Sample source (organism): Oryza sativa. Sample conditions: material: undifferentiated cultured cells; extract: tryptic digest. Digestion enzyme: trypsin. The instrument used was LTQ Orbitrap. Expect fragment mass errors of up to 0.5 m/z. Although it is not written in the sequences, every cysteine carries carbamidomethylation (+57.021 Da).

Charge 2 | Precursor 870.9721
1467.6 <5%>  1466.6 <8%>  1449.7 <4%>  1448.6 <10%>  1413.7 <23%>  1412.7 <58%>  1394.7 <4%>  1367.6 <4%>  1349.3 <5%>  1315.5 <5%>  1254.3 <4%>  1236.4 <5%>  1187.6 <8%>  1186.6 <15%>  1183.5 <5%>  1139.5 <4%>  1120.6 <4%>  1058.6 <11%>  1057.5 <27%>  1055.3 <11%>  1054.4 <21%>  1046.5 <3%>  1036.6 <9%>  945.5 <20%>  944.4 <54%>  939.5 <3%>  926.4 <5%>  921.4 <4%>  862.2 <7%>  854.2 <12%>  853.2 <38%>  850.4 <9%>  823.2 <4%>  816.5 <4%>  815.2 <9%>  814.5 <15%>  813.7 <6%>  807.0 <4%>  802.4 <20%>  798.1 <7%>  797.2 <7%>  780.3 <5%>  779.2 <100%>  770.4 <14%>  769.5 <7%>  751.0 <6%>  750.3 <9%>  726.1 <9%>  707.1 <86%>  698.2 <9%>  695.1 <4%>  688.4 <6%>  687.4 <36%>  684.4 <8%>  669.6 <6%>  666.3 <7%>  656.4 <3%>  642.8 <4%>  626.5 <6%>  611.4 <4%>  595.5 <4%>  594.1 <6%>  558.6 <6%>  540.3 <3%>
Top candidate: LAGSPEEIAADEALVKK
Confidence: 99%
Modified residues: none; Monoisotopic mass: 1739.9305 Da; Precursor error: -0.5 ppm; Matched intensity: 74%; Cleavages seen: 12 of 16
Peak assignments: 687.4 y6; 802.4 y7; 944.4 y9; 1057.5 y10; 1186.6 y11; 1315.5 y12; 1412.7 y13; 707.1 y13^2; 750.3 y14^2; 814.5 y16^2; 684.4 b7; 797.2 b8; 939.5 b10; 1054.4 b11; 1183.5 b12; 1367.6 b14; 1466.6 b15; 540.3 y5-H2O; 926.4 y9-H2O; 1394.7 y13-H2O; 666.3 b7-H2O; 850.4 b9-H2O; 921.4 b10-H2O; 1236.4 b13-H2O; 1448.6 b15-H2O; 779.2 y15^2 or b8-H2O; 688.4 y6+i; 945.5 y9+i; 1055.3 b11+i; 1058.6 y10+i; 1187.6 y11+i; 1413.7 y13+i; 1449.7 b15-H2O+i; 1467.6 b15+i